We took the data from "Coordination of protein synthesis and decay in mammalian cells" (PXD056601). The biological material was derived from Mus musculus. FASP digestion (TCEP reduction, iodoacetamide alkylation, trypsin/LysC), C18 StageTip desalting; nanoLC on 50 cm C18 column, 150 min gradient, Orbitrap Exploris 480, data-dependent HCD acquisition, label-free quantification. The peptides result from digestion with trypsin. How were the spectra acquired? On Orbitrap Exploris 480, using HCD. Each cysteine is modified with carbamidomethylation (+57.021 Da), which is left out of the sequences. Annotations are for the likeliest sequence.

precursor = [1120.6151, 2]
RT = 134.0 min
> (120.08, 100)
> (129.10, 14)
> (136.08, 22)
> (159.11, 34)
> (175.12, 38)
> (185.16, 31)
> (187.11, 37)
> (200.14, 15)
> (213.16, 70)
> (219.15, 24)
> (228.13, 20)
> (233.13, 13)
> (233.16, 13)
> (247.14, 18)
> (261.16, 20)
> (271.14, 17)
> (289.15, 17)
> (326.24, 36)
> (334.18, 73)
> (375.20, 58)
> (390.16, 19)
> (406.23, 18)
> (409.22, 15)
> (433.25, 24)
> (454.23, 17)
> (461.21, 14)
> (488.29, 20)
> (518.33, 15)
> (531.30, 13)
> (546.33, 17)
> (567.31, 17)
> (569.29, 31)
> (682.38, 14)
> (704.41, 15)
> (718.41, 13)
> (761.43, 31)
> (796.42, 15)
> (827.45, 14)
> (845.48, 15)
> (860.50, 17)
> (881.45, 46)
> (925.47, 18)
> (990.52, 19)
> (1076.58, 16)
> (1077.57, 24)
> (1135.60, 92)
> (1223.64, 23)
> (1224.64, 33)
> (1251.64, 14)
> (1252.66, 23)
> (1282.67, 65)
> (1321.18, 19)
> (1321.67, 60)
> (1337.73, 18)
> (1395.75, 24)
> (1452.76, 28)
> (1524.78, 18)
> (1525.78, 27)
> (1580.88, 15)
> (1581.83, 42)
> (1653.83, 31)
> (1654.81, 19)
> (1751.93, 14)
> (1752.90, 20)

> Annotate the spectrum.
Imm-F at 120.08, y(10) at 1135.60, internal LYG at 334.18, b(2) at 213.16, y(11) at 1282.67, y(14) at 1581.83, b(3) at 326.24, y(5) at 569.29, a(2) at 185.16, y(13) 13C at 1525.78, y(12) at 1395.75, Imm-Y at 136.08, internal GLG at 228.13, y(8) at 925.47, y(4) at 406.23, y(13) at 1524.78, b(5) at 546.33, internal PIENI at 567.31, internal PIEN at 454.23, b(8) at 845.48, y(7) at 796.42, a(5) at 518.33, y(1)-H2O at 129.10, y(16) at 1751.93, y(6) at 682.38

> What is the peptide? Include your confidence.
VLLYGLGEIFPIENIYSATK [almost certain, 99%]

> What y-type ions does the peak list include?
y4, y5, y6, y7, y8, y10, y11, y12, y13, y14 and y16.